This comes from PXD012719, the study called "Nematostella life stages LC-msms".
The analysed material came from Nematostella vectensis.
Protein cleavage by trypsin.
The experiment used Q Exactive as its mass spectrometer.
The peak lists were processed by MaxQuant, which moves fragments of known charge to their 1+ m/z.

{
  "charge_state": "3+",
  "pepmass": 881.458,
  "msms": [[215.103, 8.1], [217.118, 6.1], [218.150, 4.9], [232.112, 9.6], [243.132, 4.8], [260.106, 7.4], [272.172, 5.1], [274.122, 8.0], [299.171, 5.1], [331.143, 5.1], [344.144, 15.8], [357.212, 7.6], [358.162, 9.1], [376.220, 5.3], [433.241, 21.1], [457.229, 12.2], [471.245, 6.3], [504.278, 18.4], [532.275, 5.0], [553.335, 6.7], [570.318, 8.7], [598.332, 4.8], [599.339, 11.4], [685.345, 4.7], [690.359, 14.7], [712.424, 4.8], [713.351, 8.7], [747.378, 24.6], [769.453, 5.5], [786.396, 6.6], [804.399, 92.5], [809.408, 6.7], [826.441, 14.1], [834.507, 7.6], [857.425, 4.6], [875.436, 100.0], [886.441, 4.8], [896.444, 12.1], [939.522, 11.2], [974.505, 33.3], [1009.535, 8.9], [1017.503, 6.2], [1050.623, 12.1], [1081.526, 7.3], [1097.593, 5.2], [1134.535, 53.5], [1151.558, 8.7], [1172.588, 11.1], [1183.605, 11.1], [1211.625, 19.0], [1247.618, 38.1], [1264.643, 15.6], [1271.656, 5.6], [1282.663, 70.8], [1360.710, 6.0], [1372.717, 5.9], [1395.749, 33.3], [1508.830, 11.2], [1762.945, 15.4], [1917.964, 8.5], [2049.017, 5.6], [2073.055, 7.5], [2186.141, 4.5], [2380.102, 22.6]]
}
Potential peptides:
  VDELLDGNKLNAIIC[Carbamidomethyl]VAGGWAGGTAK (99%)
Modified residues: carbamidomethylation on C15; Molecular formula: C115H188N32O37S; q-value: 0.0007; Measured neutral mass: 2641.352 Da
Assigned peaks:
218.15 → y2
376.22 → y4
433.24 → y5
504.28 → y6
690.36 → y7
747.38 → y8
804.40 → y9
875.44 → y10
974.51 → y11
1134.54 → y12
1247.62 → y13
1360.71 → y14
2073.06 → y21
2186.14 → y22
215.10 → b2
344.14 → b3
457.23 → b4
570.32 → b5
685.35 → b6
1097.59 → b10
1211.63 → b11
1282.66 → b12
1395.75 → b13
1508.83 → b14
786.40 → y9-H2O
857.43 → y10-H2O
1264.64 → b12-H2O
232.11 → int(C[Carbamidomethyl]V-CO)
243.13 → int(EL)
260.11 → int(C[Carbamidomethyl]V)
274.12 → int(IC[Carbamidomethyl])
299.17 → int(LNA)
331.14 → int(C[Carbamidomethyl]VA)
358.16 → int(DEL)
471.25 → int(DELL)